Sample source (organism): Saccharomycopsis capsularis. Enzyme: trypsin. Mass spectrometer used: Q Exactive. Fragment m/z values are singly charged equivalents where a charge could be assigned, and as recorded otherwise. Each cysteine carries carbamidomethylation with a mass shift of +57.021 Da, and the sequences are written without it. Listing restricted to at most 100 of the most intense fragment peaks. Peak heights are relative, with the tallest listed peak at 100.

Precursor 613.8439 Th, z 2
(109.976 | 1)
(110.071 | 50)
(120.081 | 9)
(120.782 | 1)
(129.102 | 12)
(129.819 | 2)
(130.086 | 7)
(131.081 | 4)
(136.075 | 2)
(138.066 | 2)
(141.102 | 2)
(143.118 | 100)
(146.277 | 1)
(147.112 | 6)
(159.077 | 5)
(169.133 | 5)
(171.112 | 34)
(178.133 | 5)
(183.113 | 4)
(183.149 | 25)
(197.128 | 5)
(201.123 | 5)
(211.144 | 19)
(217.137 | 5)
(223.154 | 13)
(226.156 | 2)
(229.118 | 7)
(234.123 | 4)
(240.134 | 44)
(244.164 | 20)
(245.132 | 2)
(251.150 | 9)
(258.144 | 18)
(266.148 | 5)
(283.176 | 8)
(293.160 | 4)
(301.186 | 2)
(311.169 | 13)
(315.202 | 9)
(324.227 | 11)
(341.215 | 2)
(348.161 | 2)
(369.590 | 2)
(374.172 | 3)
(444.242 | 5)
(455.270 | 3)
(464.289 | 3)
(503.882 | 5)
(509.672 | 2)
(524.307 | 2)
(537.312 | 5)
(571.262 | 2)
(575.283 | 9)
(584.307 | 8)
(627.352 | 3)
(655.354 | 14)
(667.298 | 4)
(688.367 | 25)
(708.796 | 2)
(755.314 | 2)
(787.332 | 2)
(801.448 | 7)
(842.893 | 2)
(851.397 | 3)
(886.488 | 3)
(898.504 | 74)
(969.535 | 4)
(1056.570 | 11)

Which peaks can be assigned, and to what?
- 147.112: y_1 +K
- 244.164: y_2 +P
- 315.202: y_3 +A
- 444.242: y_4 +E
- 575.283: y_5 +M
- 688.367: y_6 +I
- 801.448: y_7 +I
- 898.504: y_8 +P
- 969.535: y_9 +A
- 1056.570: y_10 +S
- 171.112: b_2 +GI
- 258.144: b_3 +S
- 129.102: y_1-H2O
- 130.086: y_1-NH3
- 226.156: y_2-H2O
- 240.134: b_3-H2O
- 311.169: b_4-H2O
- 143.118: a_2
- 131.081: internal-SA-CO
- 159.077: internal-SA
- 183.113: internal-IS-H2O
- 183.149: internal-PI-CO
- 201.123: internal-IS
- 211.144: internal-PI
- 217.137: internal-IM-CO
- 245.132: internal-IM
- 324.227: internal-PII
- 374.172: internal-IME
- 455.270: internal-PIIM
- 584.307: internal-PIIME

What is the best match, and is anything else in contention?
  GISAPIIMEAPK (99%)

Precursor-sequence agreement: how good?
The m/z calculates to 613.8443, so the error is -0.6 ppm.

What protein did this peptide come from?
Mitochondrial 2-oxodicarboxylate carrier (DASC09_022830, A0AAV5QJJ8, Saccharomycopsis crataegensis), residues 82 to 93.